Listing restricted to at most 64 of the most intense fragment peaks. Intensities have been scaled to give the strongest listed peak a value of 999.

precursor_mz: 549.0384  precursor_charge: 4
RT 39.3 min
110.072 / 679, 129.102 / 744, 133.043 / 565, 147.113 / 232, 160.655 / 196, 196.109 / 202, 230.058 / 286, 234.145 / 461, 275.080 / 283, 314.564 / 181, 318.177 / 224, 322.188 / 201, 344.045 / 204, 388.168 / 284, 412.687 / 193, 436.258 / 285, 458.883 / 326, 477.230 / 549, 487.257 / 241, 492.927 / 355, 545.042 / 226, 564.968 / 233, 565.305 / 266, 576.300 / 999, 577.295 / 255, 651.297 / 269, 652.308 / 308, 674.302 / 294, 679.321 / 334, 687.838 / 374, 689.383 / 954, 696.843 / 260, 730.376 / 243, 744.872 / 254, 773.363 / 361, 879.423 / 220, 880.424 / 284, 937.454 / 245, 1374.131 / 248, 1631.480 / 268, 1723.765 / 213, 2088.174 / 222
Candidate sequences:
1. C(cam)NILHADIKPDNILVNESK (99%)
Molecular formula: C94H157N27O31S
Monoisotopic mass: 2192.1260 Da
Precursor error: -0.7 ppm
Share of listed intensity explained: 49%
Cleavages seen: 10 of 18
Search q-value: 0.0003
Protein match: Serine/threonine-protein kinase PRP4 homolog (PRP4K, Q13523)
Residues: 809-827
Neutral mass: 2192.124 Da
Order not fixed by the main ion series: C1-N2, H5-D7, K9-I13, N16-E17
Fragment matches: 147.113 is y1, 234.145 is y2, 477.230 is y4, 576.300 is y5, 689.383 is y6, 564.968 is y15^3, 275.080 is b2, 388.168 is b3, 412.687 is b7^2, 937.454 is b8, 129.102 is y1-H2O, 133.043 is a1, 322.188 is internal-LHA, 110.072 is imm H, 565.305 is y15^3 iso1

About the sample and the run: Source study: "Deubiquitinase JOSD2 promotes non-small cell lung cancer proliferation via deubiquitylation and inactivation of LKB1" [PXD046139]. Sample organism: Homo sapiens. Sample details: material: cell lysate affinity pull-down. Digested with trypsin. Instrument and fragmentation method: Q Exactive Plus, HCD.